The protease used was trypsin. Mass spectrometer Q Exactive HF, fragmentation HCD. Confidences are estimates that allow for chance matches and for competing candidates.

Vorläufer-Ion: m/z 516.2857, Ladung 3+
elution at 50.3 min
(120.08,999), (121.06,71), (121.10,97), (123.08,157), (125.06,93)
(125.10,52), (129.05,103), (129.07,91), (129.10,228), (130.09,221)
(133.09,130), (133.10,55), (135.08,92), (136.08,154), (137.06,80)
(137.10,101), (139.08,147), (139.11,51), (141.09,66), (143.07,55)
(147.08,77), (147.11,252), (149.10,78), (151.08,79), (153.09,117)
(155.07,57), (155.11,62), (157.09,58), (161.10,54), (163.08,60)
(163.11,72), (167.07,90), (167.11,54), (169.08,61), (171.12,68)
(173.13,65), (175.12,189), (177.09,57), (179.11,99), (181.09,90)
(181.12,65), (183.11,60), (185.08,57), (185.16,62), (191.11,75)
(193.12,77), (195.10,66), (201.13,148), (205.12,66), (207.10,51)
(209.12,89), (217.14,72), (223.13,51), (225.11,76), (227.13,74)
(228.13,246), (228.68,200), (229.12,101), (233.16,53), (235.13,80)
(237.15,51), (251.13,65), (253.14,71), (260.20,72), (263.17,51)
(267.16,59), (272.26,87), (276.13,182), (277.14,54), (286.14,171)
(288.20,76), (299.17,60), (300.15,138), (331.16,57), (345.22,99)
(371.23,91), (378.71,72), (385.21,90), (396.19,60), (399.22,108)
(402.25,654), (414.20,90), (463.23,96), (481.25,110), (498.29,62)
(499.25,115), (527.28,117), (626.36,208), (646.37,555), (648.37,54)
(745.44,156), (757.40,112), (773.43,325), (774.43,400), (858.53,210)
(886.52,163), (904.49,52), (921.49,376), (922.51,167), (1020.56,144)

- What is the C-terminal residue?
  Arginine (R).

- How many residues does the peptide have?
  It contains 15 residues.

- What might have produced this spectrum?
  GAVADIVFQMLGGIR 99%

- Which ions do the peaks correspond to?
  120.08 [imm(F)], 129.07 [b2+], 175.12 [y1+], 228.13 [b3+], 286.14 [internal VAD], 288.20 [y2+], 299.17 [b4+], 345.22 [y3+], 385.21 [y4-NH3+], 396.19 [b5-H2O+], 399.22 [internal VADI], 402.25 [y4+], 414.20 [b5+], 527.28 [b6+], 626.36 [b7+], 646.37 [y6+], 757.40 [y7-NH3+], 773.43 [b8+], 774.43 [y7+], 904.49 [y8-NH3+], 921.49 [y8+], 1020.56 [y9+]

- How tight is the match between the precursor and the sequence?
  The error is +1.0 ppm relative to the theoretical m/z of 516.2852.